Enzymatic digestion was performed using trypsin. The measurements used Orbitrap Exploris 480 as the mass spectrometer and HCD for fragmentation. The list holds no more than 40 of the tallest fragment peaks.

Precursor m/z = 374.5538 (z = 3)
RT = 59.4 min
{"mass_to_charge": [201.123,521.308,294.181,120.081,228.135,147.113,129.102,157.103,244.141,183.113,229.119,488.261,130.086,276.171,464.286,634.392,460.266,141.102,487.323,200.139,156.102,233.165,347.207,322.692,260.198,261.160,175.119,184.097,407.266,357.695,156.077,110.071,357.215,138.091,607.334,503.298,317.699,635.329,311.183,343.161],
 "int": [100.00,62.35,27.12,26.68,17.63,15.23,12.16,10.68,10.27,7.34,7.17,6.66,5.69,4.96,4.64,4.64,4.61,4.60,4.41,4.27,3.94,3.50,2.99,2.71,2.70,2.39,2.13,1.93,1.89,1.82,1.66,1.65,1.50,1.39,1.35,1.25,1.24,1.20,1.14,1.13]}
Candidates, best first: {"RSPFFINLK": "99%"}
Mods: none
Calculated monoisotopic mass: 1120.6393 Da
Error: +0.2 ppm
Backbone bonds with an ion: 6 of 8
Fragment ions:
y1	147.113
y2	260.198
y4	487.323
y5	634.392
y5^2	317.699
y6^3	261.160
b2	244.141
b4	488.261
b5	635.329
y1-18	129.102
y1-17	130.086
y3-17	357.215
a4	460.266
a5	607.334
imm. F	120.081
Likely interfering peptide: DLGGIFK/2 at m/z 375.21, with b2 229.119, y2 294.181, b4 343.161, y3 407.266, y4 464.286, y5 521.308